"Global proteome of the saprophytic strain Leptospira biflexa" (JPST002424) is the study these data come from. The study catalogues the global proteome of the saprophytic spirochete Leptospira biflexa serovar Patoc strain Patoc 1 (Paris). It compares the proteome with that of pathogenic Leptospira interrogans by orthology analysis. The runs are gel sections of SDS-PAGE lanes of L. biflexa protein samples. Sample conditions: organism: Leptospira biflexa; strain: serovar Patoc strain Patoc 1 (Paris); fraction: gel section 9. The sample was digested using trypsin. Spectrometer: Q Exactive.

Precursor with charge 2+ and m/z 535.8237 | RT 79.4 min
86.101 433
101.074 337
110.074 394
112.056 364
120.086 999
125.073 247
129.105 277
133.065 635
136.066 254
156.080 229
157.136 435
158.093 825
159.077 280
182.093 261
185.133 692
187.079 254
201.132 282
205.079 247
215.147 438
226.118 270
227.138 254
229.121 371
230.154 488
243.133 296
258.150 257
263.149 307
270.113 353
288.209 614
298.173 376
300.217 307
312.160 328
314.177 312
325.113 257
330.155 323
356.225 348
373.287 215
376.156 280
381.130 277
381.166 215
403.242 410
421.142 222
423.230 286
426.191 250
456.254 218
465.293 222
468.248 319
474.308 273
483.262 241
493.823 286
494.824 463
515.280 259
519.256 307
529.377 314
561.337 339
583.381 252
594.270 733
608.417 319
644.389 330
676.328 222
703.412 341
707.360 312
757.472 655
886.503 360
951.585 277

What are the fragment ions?
y2 +LR 288.209 | y3 +D 403.242 | y5 +IQ 644.389 | y6 +L 757.472 | b2 +AL 185.133 | b3 +E 314.177 | y1-17 158.093 | a2 157.136 | int LEL 356.225 | immonium Q 101.074

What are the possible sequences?
ALELIQDLR (prob. 99%)